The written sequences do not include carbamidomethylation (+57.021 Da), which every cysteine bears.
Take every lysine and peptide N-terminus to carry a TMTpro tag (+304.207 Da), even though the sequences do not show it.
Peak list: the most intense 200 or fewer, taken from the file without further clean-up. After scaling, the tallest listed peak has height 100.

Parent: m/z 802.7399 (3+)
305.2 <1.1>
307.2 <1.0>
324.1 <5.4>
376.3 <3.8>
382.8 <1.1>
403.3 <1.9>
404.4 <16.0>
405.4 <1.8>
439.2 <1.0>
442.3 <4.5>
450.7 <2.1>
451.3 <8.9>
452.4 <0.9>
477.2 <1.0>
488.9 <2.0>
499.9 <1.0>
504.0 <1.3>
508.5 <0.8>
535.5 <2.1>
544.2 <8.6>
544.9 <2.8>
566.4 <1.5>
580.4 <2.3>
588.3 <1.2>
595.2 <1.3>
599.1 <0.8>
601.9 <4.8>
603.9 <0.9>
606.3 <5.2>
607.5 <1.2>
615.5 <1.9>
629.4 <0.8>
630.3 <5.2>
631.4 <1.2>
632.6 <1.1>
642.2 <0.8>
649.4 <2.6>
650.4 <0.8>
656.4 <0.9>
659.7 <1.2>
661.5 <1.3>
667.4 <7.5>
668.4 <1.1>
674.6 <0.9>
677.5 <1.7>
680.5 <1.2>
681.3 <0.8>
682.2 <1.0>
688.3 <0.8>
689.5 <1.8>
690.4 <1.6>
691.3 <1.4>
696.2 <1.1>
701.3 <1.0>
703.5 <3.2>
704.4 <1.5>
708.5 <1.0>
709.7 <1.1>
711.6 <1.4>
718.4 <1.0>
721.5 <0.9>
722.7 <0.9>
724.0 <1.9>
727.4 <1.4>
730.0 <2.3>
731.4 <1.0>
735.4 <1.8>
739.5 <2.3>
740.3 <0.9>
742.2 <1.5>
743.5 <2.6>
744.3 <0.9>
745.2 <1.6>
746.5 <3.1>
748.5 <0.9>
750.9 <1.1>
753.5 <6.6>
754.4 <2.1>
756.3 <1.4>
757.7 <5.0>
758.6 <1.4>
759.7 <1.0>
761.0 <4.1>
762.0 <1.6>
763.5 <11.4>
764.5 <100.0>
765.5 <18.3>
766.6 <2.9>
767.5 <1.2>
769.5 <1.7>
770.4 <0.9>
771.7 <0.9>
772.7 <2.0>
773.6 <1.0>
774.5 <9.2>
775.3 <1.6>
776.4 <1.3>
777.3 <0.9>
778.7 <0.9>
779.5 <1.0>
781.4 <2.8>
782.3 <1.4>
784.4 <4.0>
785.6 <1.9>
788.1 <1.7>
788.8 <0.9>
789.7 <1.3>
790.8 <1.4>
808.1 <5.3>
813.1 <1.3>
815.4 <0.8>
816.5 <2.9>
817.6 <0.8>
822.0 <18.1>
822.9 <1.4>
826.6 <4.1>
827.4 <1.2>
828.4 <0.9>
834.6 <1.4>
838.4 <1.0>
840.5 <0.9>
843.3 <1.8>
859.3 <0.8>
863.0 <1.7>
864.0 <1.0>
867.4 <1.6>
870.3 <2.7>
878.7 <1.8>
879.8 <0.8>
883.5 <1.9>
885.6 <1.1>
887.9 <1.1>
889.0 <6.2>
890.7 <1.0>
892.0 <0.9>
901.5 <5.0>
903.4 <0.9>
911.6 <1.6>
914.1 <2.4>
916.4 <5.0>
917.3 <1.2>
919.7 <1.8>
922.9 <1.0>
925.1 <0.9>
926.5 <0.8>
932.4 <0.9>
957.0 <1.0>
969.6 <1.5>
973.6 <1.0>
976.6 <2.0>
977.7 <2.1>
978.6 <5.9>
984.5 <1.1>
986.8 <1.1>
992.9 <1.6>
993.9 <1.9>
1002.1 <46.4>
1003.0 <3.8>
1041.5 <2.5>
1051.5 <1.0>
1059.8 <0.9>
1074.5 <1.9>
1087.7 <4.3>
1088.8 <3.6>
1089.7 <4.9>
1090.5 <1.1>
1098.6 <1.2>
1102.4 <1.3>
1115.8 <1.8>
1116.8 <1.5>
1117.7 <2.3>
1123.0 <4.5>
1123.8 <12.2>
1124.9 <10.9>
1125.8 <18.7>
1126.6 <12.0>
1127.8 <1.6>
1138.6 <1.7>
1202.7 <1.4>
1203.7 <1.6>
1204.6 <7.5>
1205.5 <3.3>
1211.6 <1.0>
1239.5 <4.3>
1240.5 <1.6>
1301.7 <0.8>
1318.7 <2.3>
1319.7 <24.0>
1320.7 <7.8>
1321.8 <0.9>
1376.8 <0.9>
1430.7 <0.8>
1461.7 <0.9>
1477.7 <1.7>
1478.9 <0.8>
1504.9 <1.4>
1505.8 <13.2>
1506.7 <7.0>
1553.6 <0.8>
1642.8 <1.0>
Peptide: VPEWCLDDWHPSEK
ID confidence: confident, 99%
Modified residues: only the fixed ones
Molecular formula: C97[13C]14H162N22[15N]4O31S
Calculated mass: 2405.1971 Da
Precursor mass error: +0.3 ppm
Bonds covered: 11 of 13
Species: Homo sapiens
Neutral mass: 2405.198 Da
Order taken from the database: P2-E3, C5-L6
Labelled peaks: 451.3 y1, 580.4 y2, 667.4 y3, 764.5 y4, 901.5 y5, 1087.7 y6, 544.2 y6++, 601.9 y7++, 889.0 y11++, 1002.1 y13++, 404.4 b1, 630.3 b3, 816.5 b4, 1089.7 b6, 1204.6 b7, 1319.7 b8, 1505.8 b9, 753.5 b9++, 822.0 b10++, 914.1 b12++, 978.6 b13++, 649.4 y3-H2O, 746.5 y4-H2O, 376.3 a1, 405.4 b1 M+1, 452.4 y1 M+1, 631.4 b3 M+1, 650.4 y3-H2O M+1, 668.4 y3 M+1, 765.5 y4 M+1, 817.6 b4 M+1, 1088.8 y6 M+1, 1090.5 b6 M+1, 1205.5 b7 M+1, 1320.7 b8 M+1, 1506.7 b9 M+1

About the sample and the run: The analysed material came from Homo sapiens. Conditions of this sample: material: retina (macular punch inferior to fovea); mixed in multiplex: post-mortem interval 12 h and 18 h, 7 donors; fraction: high pH fraction 27% acetonitrile. Proteins were proteolysed with trypsin. Instrument: Orbitrap Eclipse (fragmentation by CID). Fragment m/z values are accurate only to about 0.5.